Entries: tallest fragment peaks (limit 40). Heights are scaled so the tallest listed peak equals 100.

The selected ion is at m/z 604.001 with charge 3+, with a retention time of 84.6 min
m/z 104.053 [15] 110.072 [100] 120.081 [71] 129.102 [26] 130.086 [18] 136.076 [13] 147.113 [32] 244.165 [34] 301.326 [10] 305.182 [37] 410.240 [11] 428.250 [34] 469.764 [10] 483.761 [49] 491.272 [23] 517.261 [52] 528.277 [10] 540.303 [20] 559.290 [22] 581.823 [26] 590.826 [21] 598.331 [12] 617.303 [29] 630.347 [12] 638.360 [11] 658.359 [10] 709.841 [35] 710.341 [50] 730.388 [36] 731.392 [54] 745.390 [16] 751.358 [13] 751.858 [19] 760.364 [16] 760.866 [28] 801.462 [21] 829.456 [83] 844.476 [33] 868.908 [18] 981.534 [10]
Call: PRYAEIVHLTLPDGTK
Reliability: 99%
Modified residues: none
Elemental formula: C82H132N22O24
Share of listed intensity explained: 62%
Bonds covered: 9 of 15
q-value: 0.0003
Protein: V-type proton ATPase subunit B, brain isoform (Atp6v1b2, P62814)
Measured neutral mass: 1808.981 Da
Cleavage: one end was not made by the enzyme
Stretches of unproven order: P1-E5, P12-D13, G14-T15
Fragment assignments: 147.113 [y1]; 305.182 [y3]; 517.261 [y5]; 630.347 [y6]; 731.392 [y7]; 844.476 [y8]; 981.534 [y9]; 491.272 [y9(2+)]; 617.303 [b5]; 730.388 [b6]; 829.456 [b7]; 483.761 [b8(2+)]; 540.303 [b9(2+)]; 590.826 [b10(2+)]; 129.102 [y1-H2O]; 130.086 [y1-NH3]; 581.823 [b10-H2O(2+)]; 638.360 [b11-H2O(2+)]; 801.462 [a7]; 110.072 [immonium H]; 136.076 [immonium Y]

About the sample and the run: The analysed material came from Mus musculus. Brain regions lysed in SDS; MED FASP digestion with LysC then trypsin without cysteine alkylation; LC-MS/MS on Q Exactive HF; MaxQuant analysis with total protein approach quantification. Experimental condition: strain: C57BL/10J; extract: SDS lysate, MED FASP LysC and trypsin digest. Protease: trypsin. Tandem mass spectra were obtained on Q Exactive HF by means of HCD fragmentation.